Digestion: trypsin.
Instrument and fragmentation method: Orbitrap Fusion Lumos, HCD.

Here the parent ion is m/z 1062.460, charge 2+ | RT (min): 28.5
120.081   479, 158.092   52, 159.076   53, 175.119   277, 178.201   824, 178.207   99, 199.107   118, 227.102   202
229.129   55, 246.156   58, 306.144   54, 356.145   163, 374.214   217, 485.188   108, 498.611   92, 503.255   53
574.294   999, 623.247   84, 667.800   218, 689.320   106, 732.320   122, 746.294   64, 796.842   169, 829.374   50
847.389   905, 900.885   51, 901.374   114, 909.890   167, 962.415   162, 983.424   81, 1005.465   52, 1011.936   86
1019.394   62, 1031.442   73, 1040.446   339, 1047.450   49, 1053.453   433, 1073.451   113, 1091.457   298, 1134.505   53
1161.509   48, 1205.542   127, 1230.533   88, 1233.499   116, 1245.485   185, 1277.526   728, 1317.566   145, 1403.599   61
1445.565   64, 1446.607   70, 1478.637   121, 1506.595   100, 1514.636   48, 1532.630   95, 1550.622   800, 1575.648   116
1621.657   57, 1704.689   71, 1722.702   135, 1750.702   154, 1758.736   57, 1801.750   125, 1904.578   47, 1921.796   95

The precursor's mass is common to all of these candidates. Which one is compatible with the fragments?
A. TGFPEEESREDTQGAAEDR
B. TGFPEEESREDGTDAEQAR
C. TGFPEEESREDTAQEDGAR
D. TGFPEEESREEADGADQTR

TGFPEEESREDGTDAEQAR, labeled B.

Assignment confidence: 99%
Fragment assignments:
574.294  y5
847.389  y8
1550.622  b14
1277.526  b11
120.081  immonium F
1053.453  precursor-H2O²⁺
1091.457  y10
175.119  y1
667.800  y12²⁺
374.214  y3
227.102  internal PE
796.842  y14²⁺
909.890  y16²⁺
356.145  internal PEE
962.415  y9
1750.702  b16
1317.566  y12-NH3
1722.702  a16
1801.750  y16-NH3
732.320  y13²⁺
199.107  internal PE-CO
1575.648  y14-NH3
901.374  y16-NH3²⁺
1073.451  y10-H2O
485.188  internal PEEE
689.320  y6
1230.533  y11-NH3
1011.936  y18²⁺
983.424  y17²⁺
1704.689  y15-NH3
1446.607  y13-NH3
246.156  y2
1621.657  b15
229.129  y2-NH3
306.144  b3
503.255  y4
159.076  b2
158.092  y1-NH3
900.885  y16-H2O²⁺
829.374  y8-H2O